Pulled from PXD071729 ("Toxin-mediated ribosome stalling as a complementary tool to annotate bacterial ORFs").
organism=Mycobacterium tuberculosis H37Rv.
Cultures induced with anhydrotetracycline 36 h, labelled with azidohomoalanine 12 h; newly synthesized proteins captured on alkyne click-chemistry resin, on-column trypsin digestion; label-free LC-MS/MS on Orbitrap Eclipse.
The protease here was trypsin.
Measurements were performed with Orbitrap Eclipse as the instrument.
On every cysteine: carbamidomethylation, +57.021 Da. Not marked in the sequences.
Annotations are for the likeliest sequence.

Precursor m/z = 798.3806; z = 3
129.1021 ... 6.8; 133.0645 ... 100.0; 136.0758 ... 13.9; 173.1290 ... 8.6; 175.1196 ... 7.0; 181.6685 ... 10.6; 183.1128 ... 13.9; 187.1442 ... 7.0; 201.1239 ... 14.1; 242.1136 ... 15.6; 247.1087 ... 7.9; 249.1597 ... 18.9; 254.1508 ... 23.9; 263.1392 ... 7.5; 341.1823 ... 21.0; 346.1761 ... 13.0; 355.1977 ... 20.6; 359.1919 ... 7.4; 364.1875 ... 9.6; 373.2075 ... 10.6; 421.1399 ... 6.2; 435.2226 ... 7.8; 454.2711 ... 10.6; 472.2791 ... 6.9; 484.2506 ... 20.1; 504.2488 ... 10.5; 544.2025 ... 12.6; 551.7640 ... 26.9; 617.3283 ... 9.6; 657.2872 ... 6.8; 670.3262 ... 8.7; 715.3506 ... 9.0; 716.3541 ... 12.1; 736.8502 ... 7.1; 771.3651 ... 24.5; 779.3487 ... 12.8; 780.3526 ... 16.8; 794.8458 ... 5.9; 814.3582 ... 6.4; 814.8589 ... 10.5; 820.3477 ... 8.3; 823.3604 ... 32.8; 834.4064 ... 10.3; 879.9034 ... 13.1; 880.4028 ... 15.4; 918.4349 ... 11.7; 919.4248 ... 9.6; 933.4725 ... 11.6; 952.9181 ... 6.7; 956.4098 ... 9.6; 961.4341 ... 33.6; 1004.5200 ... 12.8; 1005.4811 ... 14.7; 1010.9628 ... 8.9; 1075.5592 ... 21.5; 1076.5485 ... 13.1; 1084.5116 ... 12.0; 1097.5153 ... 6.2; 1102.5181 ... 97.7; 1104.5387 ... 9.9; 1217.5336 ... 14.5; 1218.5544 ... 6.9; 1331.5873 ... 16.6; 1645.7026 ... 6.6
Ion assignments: 484.2506 = y4, 670.3262 = y6 +AD, 771.3651 = y7 +T, 918.4349 = y8 +F, 1005.4811 = y9 +S, 1102.5181 = y10 +P, 551.7640 = y10^2, 1217.5336 = y11 +D, 1331.5873 = y12 +N, 794.8458 = y15^2 +GAE, 1645.7026 = y16 +G, 823.3604 = y16^2, 879.9034 = y17^2 +I, 961.4341 = y18^2 +Y, 1010.9628 = y19^2 +V, 201.1239 = b2 +IS, 373.2075 = b4 +AT, 472.2791 = b5 +V, 129.1021 = y1-H2O, 1084.5116 = y10-H2O, 657.2872 = y12-H2O^2, 814.3582 = y16-H2O^2, 814.8589 = y16-NH3^2, 952.9181 = y18-NH3^2, 183.1128 = b2-H2O, 254.1508 = b3-H2O, 355.1977 = b4-H2O, 454.2711 = b5-H2O, 617.3283 = b6-H2O, 173.1290 = a2, 263.1392 = int VY, 346.1761 = int TVY-H2O, 359.1919 = int SATV, 364.1875 = int TVY, 435.2226 = int ATVY, 504.2488 = int PSFTA, 136.0758 = imm. Y, 880.4028 = y17^2 M+1
Best hit: ISATVYIGGAENDPSFTADHAEK (0.99)
PTMs: none
Formula: C104H157N27O38
Monoisotopic mass: 2392.1183 Da
Mass error: +0.7 ppm
Intensity explained: 61%
Backbone bonds with an ion: 14 of 22
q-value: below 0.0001
Protein match: Probable alanine rich hydrolase (Rv2765, I6XF92)
Order not fixed by the main ion series: I1-S2, A3-T4, G9-E11, A18-D19, H20-K23